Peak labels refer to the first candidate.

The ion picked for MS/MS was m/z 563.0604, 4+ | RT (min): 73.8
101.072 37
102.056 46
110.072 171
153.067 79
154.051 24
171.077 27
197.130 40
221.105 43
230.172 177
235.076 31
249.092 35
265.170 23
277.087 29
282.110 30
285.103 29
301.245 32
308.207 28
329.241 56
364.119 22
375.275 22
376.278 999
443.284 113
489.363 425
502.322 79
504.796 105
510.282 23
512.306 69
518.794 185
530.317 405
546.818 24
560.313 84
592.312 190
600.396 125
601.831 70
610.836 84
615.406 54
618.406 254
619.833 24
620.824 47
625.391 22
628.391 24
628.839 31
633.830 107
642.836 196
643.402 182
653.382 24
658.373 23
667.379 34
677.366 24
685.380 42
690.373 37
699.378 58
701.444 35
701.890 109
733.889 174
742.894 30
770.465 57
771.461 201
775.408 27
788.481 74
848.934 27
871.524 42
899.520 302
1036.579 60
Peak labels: 376.278 [y_1+ +K(tmt)] | 489.363 [y_2+ +L] | 618.406 [y_3+ +E] | 329.241 [b_1+ +(tmt)-V] | 443.284 [b_2+ +N] | 530.317 [b_3+ +S] | 643.402 [b_4+ +I] | 771.461 [b_5+ +Q] | 899.520 [b_6+ +Q] | 1036.579 [b_7+ +H] | 518.794 [b_7++] | 592.312 [b_8++ +M(ox)] | 642.836 [b_9++ +T] | 699.378 [b_10++ +L] | 742.894 [b_11++ +S] | 600.396 [y_3-H2O+] | 701.444 [y_4-CH4SO+] | 788.481 [y_5-CH4SO+] | 512.306 [b_3-H2O+] | 625.391 [b_4-H2O+] | 510.282 [b_7-NH3++] | 633.830 [b_9-H2O++] | 690.373 [b_10-H2O++] | 733.889 [b_11-H2O++] | 301.245 [a_1+] | 502.322 [a_3+] | 615.406 [a_4+] | 871.524 [a_6+] | 235.076 [int SM(ox)] | 249.092 [int M(ox)T] | 277.087 [int M(ox)E] | 285.103 [int HM(ox)] | 364.119 [int SM(ox)E] | 101.072 [imm Q] | 102.056 [imm E] | 110.072 [imm H] | 230.172 [intact tag]
Top candidate: (tmt)-VNSIQQHM(ox)TLSM(ox)ELK(tmt)
Est. probability: 0.99
Modifications: a TMT 6/10/11-plex tag on the N-terminus, oxidation on M8, oxidation on M12 and a TMT 6/10/11-plex tag on K15 | Chemical formula: C90[13C]8H167N23[15N]2O30S2 | Precursor mass error: +7.3 ppm | Share of listed intensity explained: 81% | Bonds covered: 14 of 14 | Taxon: Desulfitobacterium hafniense | Observed mass: 2248.212 Da

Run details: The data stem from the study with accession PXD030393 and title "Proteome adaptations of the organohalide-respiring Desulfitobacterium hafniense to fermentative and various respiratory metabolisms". Sample from Desulfitobacterium hafniense DCB-2. Conditions of this sample: strain: DCB-2; material: cells; extract: OFF-Gel peptide fraction; fraction: 09. Enzymatic digestion was performed using trypsin. The measurements used Orbitrap Fusion Lumos as the mass spectrometer and HCD for fragmentation.